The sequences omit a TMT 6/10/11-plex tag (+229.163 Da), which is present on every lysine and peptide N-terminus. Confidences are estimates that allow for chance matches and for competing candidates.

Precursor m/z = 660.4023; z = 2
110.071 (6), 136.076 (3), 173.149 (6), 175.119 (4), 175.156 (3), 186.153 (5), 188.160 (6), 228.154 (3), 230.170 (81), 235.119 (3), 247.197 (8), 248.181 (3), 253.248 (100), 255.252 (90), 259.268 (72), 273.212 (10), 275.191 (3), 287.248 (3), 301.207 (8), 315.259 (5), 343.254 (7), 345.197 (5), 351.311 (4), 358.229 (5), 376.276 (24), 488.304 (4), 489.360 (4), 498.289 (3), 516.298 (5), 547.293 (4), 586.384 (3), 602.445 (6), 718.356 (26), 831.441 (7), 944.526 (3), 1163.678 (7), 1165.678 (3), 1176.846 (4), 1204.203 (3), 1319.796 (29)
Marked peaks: y1 +K at 376.276, y2 +I at 489.360, y3 +L at 602.445, b1 +A at 301.207, b3 +SQ at 516.298, b5 +SD at 718.356, b6 +L at 831.441, b7 +I at 944.526, b3-H2O at 498.289, a1 at 273.212, a3 at 488.304, p at 1319.796, whole tag at 230.170
ID: ASQSDLIK
Confidence: firm, 98%
Other possibilities: none found
Molecular formula: C52[13C]8H104N12[15N]2O18
Precursor error: +2.9 ppm
Neutral mass: 1318.790 Da

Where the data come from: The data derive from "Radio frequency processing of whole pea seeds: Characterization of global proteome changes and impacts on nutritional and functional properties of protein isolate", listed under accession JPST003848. The sample was taken from Lathyrus oleraceus subsp. oleraceus. Peptides were generated by digestion with trypsin. Analysis was carried out on Q Exactive.